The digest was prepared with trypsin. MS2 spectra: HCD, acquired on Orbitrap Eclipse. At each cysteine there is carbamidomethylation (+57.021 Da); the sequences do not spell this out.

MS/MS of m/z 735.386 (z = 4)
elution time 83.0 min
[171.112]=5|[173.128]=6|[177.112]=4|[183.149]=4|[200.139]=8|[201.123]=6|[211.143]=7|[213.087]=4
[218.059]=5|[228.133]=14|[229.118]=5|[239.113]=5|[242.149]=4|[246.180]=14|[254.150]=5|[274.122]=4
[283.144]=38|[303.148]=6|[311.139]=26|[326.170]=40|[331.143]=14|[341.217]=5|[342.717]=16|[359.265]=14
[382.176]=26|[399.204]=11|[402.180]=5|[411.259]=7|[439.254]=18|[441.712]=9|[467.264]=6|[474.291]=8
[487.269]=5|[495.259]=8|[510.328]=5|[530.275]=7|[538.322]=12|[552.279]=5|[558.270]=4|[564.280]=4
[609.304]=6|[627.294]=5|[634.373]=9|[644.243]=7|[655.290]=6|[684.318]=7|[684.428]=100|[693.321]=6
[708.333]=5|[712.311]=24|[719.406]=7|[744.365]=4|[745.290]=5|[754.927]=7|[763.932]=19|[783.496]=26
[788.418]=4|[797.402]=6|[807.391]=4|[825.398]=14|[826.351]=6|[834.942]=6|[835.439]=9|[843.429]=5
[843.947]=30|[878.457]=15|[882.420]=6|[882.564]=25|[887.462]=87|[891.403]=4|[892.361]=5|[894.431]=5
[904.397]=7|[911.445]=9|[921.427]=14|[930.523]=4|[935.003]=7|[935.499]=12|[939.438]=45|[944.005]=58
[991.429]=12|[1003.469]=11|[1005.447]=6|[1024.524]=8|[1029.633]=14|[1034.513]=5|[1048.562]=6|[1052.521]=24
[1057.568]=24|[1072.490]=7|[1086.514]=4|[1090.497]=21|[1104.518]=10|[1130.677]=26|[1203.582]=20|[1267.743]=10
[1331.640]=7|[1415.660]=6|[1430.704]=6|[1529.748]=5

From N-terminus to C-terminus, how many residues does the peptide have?
It has 27 residues.

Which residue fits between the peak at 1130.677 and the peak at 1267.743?
They sit 137.066 apart, and that matches histidine (H) (residue mass 137.059).

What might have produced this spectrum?
YFALCGIGGILSCGTTHTFVVPLDLVK 0.99

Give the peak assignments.
mz,ion
246.180,y2
359.265,y3
474.291,y4
684.428,y6
342.717,y6++
783.496,y7
882.564,y8
1029.633,y9
1130.677,y10
1267.743,y11
634.373,y11++
763.932,y14++
843.947,y15++
887.462,y16++
944.005,y17++
1057.568,y20++
311.139,b2
382.176,b3
495.259,b4
655.290,b5
712.311,b6
825.398,b7
882.420,b8
939.438,b9
1052.521,b10
754.927,y14-H2O++
834.942,y15-H2O++
835.439,y15-NH3++
878.457,y16-H2O++
935.003,y17-H2O++
935.499,y17-NH3++
1048.562,y20-H2O++
807.391,b7-H2O
921.427,b9-H2O
1034.513,b10-H2O
283.144,a2
467.264,a4
627.294,a5
684.318,a6
797.402,a7
911.445,a9
1024.524,a10
171.112,int GI
173.128,int LS-CO
183.149,int PL-CO
201.123,int LS
211.143,int PL
218.059,int CG
228.133,int GIG
229.118,int LD
239.113,int TH
274.122,int LC
326.170,int PLD
331.143,int LCG
341.217,int IGGI
402.180,int ALCG
439.254,int PLDL
538.322,int PLDLV